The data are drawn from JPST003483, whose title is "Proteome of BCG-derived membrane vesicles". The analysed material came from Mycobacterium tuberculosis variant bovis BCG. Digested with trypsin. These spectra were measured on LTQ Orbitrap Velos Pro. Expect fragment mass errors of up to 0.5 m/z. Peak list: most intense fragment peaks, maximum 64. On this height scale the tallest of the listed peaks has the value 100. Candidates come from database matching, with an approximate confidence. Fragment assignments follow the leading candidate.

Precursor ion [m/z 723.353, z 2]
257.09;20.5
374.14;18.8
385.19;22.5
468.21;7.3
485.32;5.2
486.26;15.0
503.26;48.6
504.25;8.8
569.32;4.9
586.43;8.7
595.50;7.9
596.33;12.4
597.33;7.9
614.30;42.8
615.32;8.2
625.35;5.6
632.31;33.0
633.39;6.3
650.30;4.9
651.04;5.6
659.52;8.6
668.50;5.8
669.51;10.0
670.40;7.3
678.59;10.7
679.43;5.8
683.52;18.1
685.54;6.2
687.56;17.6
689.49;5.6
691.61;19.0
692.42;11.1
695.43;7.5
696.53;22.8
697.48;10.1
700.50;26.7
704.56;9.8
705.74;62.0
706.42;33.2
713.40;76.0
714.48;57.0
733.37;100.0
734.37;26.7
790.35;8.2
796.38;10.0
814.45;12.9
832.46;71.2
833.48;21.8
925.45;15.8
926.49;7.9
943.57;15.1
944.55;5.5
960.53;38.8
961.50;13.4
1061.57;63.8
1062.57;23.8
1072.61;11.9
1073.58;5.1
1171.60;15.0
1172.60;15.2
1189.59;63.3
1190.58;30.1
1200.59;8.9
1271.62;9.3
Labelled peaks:
| m/z | ion |
|---|---|
| 733.37 | y6 |
| 713.40 | b6 |
| 832.46 | y7 |
| 1061.57 | y9 |
| 1189.59 | y10 |
| 503.26 | y4 |
| 614.30 | b5 |
| 960.53 | y8 |
| 632.31 | y5 |
| 1190.58 | y10 isotope |
| 734.37 | y6 isotope |
| 1062.57 | y9 isotope |
| 385.19 | b3 |
| 833.48 | y7 isotope |
| 257.09 | b2 |
| 374.14 | y3 |
| 925.45 | b8-H2O |
| 1172.60 | y10-NH3 or a10 |
| 486.26 | b4 |
| 1171.60 | y10-H2O |
| 961.50 | y8 isotope |
| 814.45 | b7 |
| 596.33 | b5-H2O |
| 1072.61 | b9 |
| 796.38 | b7-H2O |
| 1271.62 | b11 |
| 1200.59 | b10 |
| 504.25 | y4 isotope |
| 586.43 | y10-H2O++ or a5 |
| 659.52 | y11++ |
| 595.50 | y10++ |
| 695.43 | b6-H2O |
| 468.21 | b4-H2O |
| 633.39 | y5 isotope |
| 485.32 | y4-H2O |
| 1073.58 | b9 isotope |
| 650.30 | y11-H2O++ |
Putative peptide: (cam)-AQQTQVTEEQAR
ID confidence: 0.70
Not ruled out: something unlisted, probability 0.30